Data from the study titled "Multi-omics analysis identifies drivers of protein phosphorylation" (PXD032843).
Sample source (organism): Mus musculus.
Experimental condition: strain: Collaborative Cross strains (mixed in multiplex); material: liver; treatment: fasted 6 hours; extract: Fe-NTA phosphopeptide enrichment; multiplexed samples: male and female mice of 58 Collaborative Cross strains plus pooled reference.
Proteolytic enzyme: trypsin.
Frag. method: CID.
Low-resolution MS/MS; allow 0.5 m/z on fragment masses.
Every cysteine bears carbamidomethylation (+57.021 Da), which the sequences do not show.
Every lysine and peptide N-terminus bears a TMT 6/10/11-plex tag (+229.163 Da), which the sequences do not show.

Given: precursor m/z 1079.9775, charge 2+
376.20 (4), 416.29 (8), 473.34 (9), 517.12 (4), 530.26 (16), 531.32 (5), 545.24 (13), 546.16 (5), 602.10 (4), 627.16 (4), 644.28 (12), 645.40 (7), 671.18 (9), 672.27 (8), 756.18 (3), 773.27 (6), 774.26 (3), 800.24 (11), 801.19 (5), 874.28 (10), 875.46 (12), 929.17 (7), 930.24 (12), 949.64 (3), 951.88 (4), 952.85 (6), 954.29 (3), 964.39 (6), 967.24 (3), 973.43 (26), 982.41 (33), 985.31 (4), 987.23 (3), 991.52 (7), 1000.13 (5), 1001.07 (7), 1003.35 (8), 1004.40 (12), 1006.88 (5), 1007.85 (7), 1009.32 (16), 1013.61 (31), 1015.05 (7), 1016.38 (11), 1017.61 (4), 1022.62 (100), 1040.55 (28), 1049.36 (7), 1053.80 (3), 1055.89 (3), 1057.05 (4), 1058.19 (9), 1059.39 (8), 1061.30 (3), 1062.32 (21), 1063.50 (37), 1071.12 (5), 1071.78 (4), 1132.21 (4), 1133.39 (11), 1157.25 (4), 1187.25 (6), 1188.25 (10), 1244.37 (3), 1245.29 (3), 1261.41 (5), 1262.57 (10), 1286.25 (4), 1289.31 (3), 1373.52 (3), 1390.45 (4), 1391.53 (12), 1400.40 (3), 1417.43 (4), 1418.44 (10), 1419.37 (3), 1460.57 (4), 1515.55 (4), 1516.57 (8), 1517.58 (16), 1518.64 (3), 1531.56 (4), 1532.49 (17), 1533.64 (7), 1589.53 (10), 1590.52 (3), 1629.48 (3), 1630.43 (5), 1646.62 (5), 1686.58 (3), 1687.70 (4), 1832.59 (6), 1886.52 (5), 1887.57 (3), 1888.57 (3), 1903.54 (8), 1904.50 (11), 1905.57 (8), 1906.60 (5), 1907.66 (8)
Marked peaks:
ion	m/z
y1+	376.20
b2+	416.29
y2+	473.34
a3+	517.12
y3+	530.26
y3+ 13C	531.32
b3+	545.24
b3+ 13C	546.16
b4+	602.10
y4+	644.28
b5-H3PO4+	671.18
y5+	773.27
y5+ 13C	774.26
b6-H3PO4+	800.24
b6-H3PO4+ 13C	801.19
y6+	874.28
b7-H3PO4+	929.17
y7+	1003.35
b7-H2O+	1009.32
b8-H3PO4+	1058.19
b9-H3PO4+	1187.25
y9+	1261.41
y10-NH3+	1373.52
y10+	1390.45
b11-H3PO4+	1417.43
b11+	1515.55
y12-H3PO4+	1516.57
b12-H3PO4+	1531.56
b12+	1629.48
b13+	1686.58
b13+ 13C	1687.70
Peptide candidates:
#1 GEEGS(+79.97)EEEETENGPK	99%
Precursor mass error: +2.2 ppm | Explained intensity: 24% | Cleavages seen: 12 of 14 | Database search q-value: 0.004 | Species: Mus musculus | Stretches of unproven order: G1-E2